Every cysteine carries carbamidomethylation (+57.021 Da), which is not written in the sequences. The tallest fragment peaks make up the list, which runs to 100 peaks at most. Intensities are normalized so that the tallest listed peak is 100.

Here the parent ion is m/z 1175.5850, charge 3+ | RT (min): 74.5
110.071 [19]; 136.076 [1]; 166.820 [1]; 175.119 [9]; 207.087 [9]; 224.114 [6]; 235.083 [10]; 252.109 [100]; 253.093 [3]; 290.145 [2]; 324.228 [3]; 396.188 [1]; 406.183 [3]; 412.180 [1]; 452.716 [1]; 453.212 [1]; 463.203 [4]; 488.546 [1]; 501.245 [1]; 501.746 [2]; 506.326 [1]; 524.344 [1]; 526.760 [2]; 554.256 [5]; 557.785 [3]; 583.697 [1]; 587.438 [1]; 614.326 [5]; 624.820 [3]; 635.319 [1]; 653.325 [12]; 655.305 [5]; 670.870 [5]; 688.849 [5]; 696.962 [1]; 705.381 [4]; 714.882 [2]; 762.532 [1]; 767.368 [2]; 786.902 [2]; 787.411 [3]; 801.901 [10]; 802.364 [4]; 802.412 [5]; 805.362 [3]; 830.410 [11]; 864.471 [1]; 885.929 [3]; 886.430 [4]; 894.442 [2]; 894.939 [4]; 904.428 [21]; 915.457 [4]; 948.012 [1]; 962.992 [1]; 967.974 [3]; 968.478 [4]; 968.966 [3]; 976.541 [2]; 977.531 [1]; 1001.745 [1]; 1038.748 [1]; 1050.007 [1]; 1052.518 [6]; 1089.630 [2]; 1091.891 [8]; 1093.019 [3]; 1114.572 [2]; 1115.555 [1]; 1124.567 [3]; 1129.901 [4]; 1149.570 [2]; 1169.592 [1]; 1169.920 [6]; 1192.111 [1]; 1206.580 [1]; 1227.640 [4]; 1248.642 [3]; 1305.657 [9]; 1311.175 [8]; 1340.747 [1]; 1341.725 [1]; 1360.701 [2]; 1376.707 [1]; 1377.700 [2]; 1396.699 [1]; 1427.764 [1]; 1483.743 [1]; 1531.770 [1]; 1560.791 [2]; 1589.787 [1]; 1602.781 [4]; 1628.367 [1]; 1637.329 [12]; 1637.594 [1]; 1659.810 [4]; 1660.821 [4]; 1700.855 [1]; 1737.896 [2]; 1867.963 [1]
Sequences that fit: {"HNPGGPSSAVPLLLSYFQGPEAGPVHLFTTYDR": "high"}
Modified residues: none
Molecular formula: C162H238N42O47
Precursor error: -5.5 ppm
Source protein: Retinol-binding protein 3 (RBP3, P10745)
Position in protein: 480-512
Species: Homo sapiens
Observed mass: 3523.733 Da
Residues whose order the peaks leave open: P3-G4, P6-A9, P20-E21, P24-V25
Marked peaks:
- y1, 175.119
- y2, 290.145
- y3, 453.212
- y4, 554.256
- y5, 655.305
- y6, 802.364
- y7, 915.457
- y8, 1052.518
- y8^2+, 526.760
- y10, 1248.642
- y10^2+, 624.820
- y11, 1305.657
- y11^2+, 653.325
- y12, 1376.707
- y12^2+, 688.849
- y14, 1602.781
- y14^2+, 801.901
- y15, 1659.810
- y15^2+, 830.410
- y16^2+, 894.442
- y17^2+, 967.974
- y19^2+, 1093.019
- y20^2+, 1149.570
- y23^2+, 1311.175
- y24^2+, 1360.701
- y28^2+, 1531.770
- y31^2+, 1637.329
- y31^3+, 1091.891
- y32^3+, 1129.901
- b2, 252.109
- b4, 406.183
- b5, 463.203
- b9, 805.362
- b10, 904.428
- b10^2+, 452.716
- b11^2+, 501.245
- b12, 1114.572
- b12^2+, 557.785
- b13, 1227.640
- b13^2+, 614.326
- b14, 1340.747
- b14^2+, 670.870
- b15, 1427.764
- b17, 1737.896
- y16-NH3^2+, 885.929
- b2-NH3, 235.083
- b10-H2O, 886.430
- b15-H2O^2+, 705.381
- b16-H2O^2+, 786.902
- b16-NH3^2+, 787.411
- a2, 224.114
- parent-H2O^3+, 1169.592
- parent-NH3^3+, 1169.920
- int PLL, 324.228
- int PGGPS, 396.188
- int QGPE, 412.180
- int PLLLS, 524.344
- Imm-H, 110.071
- Imm-Y, 136.076
- b11^2+ isotope, 501.746
- y16^2+ isotope, 894.939
- y17^2+ isotope, 968.478
- y12 isotope, 1377.700
- y15 isotope, 1660.821

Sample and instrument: Organism: Homo sapiens. Recorded for this sample: clinical group: histologically normal; time: adult; material: retina; extract: SDS-PAGE gel protein fractionation; method: gel fractionation, LTQ Orbitrap Velos; fraction: 06. Protein digestion was performed with trypsin. Fragment ions were generated by HCD.